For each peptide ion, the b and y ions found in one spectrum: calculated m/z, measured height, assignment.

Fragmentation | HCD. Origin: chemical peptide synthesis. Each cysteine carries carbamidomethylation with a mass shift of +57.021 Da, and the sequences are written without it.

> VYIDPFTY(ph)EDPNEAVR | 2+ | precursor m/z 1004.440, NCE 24
175.119	3	y1
263.139	24	b2
274.187	2	y2
345.224	3	y3
376.223	5	b3
491.250	17	b4
588.303	2	b5
637.258	1	y10^2+
685.363	23	y6
735.371	5	b6
759.319	100	y12^2+
800.390	8	y7
816.833	32	y13^2+
836.419	4	b7
873.375	15	y14^2+
929.432	7	y8
954.906	5	y15^2+
1079.448	2	b8
1172.462	9	y9
1208.491	2	b9
1273.510	11	y10
1323.518	5	b10
1420.571	3	b11
1517.631	20	y12
1632.658	7	y13
1745.742	1	y14

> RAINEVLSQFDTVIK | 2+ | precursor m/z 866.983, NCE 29
147.113	62	y1
228.146	3	b2
260.197	100	y2
341.230	6	b3
359.265	22	y3
398.737	14	b7^2+
442.253	6	b8^2+
455.272	5	b4
460.313	60	y4
506.283	14	b9^2+
575.340	11	y5
579.817	19	b10^2+
584.315	22	b5
637.330	27	b11^2+
683.383	43	b6
687.854	92	b12^2+
722.408	11	y6
737.388	10	b13^2+
793.930	8	b14^2+
796.468	86	b7
850.467	3	y7
883.500	29	b8
937.499	14	y8
1011.558	71	b9
1050.583	10	y9
1149.651	6	y10
1158.627	24	b10
1273.654	84	b11
1374.701	57	b12
1473.770	95	b13
1586.854	44	b14

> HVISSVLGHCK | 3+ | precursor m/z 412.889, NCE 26
147.113	3	y1
222.605	8	y3^2+
237.135	33	b2
251.116	10	y4^2+
307.143	35	y2
307.658	33	y5^2+
350.219	16	b3
357.192	3	y6^2+
400.708	2	y7^2+
437.251	9	b4
444.202	19	y3
500.766	7	y9^2+
501.224	100	y4
524.283	45	b5
550.300	2	y10^2+
614.308	76	y5
623.351	30	b6
713.376	5	y6
793.457	1	b8
800.408	4	y7
887.440	9	y8

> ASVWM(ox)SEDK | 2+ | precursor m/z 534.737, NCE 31
147.113	6	y1
159.076	20	b2
262.140	11	y2
391.182	2	y3
406.168	20	y6^2+
444.224	3	b4
455.702	9	y7^2+
478.214	25	y4
591.260	1	b5
625.250	44	y5
811.329	100	y6
910.398	23	y7
997.430	9	y8

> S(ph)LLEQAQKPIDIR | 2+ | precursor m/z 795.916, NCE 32
175.119	10	y1
281.090	5	b2
288.203	100	y2
394.174	8	b3
403.230	5	y3
470.782	2	y8^2+
534.812	7	y9^2+
599.333	12	y10^2+
613.367	48	y5
655.875	14	y11^2+
712.417	4	y12^2+
722.312	2	b6
741.462	18	y6
869.520	19	y7
940.557	29	y8
1068.616	18	y9
1188.602	2	b10
1197.659	21	y10
1303.629	5	b11
1310.743	1	y11

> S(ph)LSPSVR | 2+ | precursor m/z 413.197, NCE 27
175.119	12	y1
229.640	13	y4^2+
273.156	7	y5^2+
274.187	3	y2
281.090	17	b2
361.219	22	y3
368.122	9	b3
458.272	100	y4
545.304	58	y5
658.388	2	y6

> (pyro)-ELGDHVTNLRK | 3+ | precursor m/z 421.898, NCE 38
147.113	6	y1
208.653	1	y3^2+
225.123	26	b2
303.214	12	y2
316.198	2	y5^2+
365.732	2	y6^2+
416.298	20	y3
434.262	28	y7^2+
491.775	4	y8^2+
520.286	16	y9^2+
530.341	30	y4
534.231	19	b5
631.389	100	y5
633.299	4	b6
730.457	61	y6
867.516	4	y7

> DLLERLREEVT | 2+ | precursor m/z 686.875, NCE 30
120.066	5	y1
219.134	4	y2
229.118	11	b2
342.202	4	b3
448.769	7	b7^2+
451.756	19	y7^2+
513.291	10	b8^2+
516.278	2	y8^2+
572.820	3	y9^2+
577.812	36	b9^2+
627.346	25	b5
629.362	100	y10^2+
633.320	2	y5
740.430	1	b6
746.404	4	y6

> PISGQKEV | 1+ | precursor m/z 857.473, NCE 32
211.144	38	b2
298.176	24	b3
375.224	43	y3
483.256	84	b5
560.304	23	y5
611.351	100	b6
647.336	81	y6
740.394	81	b7

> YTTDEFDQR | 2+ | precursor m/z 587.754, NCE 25
175.119	4	y1
265.118	51	b2
303.178	32	y2
418.204	10	y3
455.699	13	y7^2+
481.193	5	b4
506.223	8	y8^2+
565.273	24	y4
610.235	4	b5
694.315	21	y5
809.342	28	y6
872.331	3	b7
910.390	100	y7
1011.438	20	y8

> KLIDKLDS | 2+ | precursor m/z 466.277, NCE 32
106.050	16	y1
221.077	42	y2
242.186	19	b2
355.270	23	b3
413.755	35	b7^2+
462.256	35	y4
470.297	87	b4
577.283	58	y5
598.392	23	b5
690.367	100	y6
711.476	16	b6
803.451	68	y7

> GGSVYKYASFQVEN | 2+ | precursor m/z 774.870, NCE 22
133.061	9	y1
202.082	4	b3
262.103	53	y2
301.151	19	b4
361.172	40	y3
464.214	19	b5
489.230	30	y4
530.759	6	b10^2+
592.309	16	b6
594.788	100	b11^2+
624.798	2	y10^2+
636.299	12	y5
644.322	80	b12^2+
674.333	3	y11^2+
708.843	51	b13^2+
723.331	13	y6
755.372	18	b7
794.368	5	y7
826.409	61	b8
913.441	25	b9
957.431	7	y8
1060.510	49	b10
1085.526	9	y9
1188.568	71	b11
1248.589	14	y10
1287.637	52	b12
1416.679	4	b13